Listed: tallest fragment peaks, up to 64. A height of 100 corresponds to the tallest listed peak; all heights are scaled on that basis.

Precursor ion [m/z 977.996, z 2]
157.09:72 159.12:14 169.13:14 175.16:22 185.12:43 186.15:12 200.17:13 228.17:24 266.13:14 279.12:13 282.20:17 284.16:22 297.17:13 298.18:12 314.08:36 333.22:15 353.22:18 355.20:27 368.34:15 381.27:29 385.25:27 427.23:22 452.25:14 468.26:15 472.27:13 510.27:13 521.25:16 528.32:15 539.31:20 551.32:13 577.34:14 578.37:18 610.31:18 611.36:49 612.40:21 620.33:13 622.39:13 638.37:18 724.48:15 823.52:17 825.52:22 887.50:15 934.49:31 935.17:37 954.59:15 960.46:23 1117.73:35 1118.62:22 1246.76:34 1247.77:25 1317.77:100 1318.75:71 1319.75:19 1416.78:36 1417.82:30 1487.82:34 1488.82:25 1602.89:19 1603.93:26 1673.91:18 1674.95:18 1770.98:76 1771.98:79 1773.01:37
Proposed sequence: SPPADAVAEYETLPEPIR (99%)
Formula: C87H135N21O30
Calculated monoisotopic mass: 1953.9684 Da
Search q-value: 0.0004
From protein: ABC transporter, putative (TB927.1.4420, Q4GYD6)
Location: 128-145
Neutral mass: 1953.977 Da
Stretches of unproven order: P14-E15, P16-I17
Assigned peaks: y1 (175.16) | y3 (385.25) | y5 (611.36) | y6 (724.48) | y7 (825.52) | y8 (954.59) | y9 (1117.73) | y10 (1246.76) | y11 (1317.77) | y12 (1416.78) | y13 (1487.82) | y14 (1602.89) | y15 (1673.91) | y16 (1770.98) | y17^2 (934.49) | b2 (185.12) | b3 (282.20) | b4 (353.22) | b5 (468.26) | b6 (539.31) | b7 (638.37) | y3-NH3 (368.34) | b6-H2O (521.25) | b7-H2O (620.33) | a2 (157.09) | a7 (610.31) | y5 iso1 (612.40) | y9 iso1 (1118.62) | y10 iso1 (1247.77) | y11 iso1 (1318.75) | y12 iso1 (1417.82) | y13 iso1 (1488.82) | y15 iso1 (1674.95) | y16 iso1 (1771.98)

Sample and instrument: The sample was sourced from Trypanosoma brucei. Sample details: strain: procyclic form 29-13; material: mitochondrial extract; extract: streptavidin pulldown of biotinylated proteins; genotype: parental (no TurboID). Protein digestion was performed with trypsin. The peptide ions were fragmented by HCD; the mass spectrometer was Orbitrap Fusion Lumos. Fragment tolerance: 0.5 m/z.